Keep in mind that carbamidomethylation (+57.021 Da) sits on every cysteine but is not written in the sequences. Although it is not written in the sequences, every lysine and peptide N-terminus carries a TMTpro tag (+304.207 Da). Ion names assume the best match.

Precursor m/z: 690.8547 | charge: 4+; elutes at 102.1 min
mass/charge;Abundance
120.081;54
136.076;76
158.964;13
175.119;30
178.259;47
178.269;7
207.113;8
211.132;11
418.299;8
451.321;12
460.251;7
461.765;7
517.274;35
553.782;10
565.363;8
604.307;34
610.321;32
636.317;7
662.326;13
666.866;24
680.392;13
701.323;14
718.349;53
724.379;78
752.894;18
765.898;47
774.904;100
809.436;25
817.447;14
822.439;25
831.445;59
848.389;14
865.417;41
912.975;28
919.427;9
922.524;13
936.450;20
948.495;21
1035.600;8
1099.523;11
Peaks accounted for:
175.119 → y1 +R
460.251 → y4 +AVD
517.274 → y5 +G
604.307 → y6 +S
718.349 → y7 +N
865.417 → y8 +F
936.450 → y9 +A
1099.523 → y10 +Y
636.317 → b3 +DTD
553.782 → b6++ +RQW
610.321 → b7++ +L
666.866 → b8++ +I
724.379 → b9++ +D
774.904 → b10++ +T
831.445 → b11++ +L
912.975 → b12++ +Y
948.495 → b13++ +A
701.323 → y7-NH3
848.389 → y8-NH3
919.427 → y9-NH3
765.898 → b10-H2O++
822.439 → b11-H2O++
120.081 → imm(F)
136.076 → imm(Y)
First choice: DTDRQWLIDTLYAFNSGAVDR
Conf.: 0.99
PTMs: only the fixed ones
Theoretical neutral mass: 2759.3839 Da
Share of listed intensity explained: 79%
Cleavages seen: 14 of 20
Protein: 26S proteasome non-ATPase regulatory subunit 13 (Psmd13, Q9WVJ2)
Order taken from the database: D1-D3, R4-W6, A18-D20

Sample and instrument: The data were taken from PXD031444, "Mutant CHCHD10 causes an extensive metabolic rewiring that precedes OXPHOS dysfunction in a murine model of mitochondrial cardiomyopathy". Material from Mus musculus was analysed. Conditions of this sample: material: heart. Digestion was done with trypsin. Spectra were acquired by HCD fragmentation; the instrument was Orbitrap Fusion Lumos.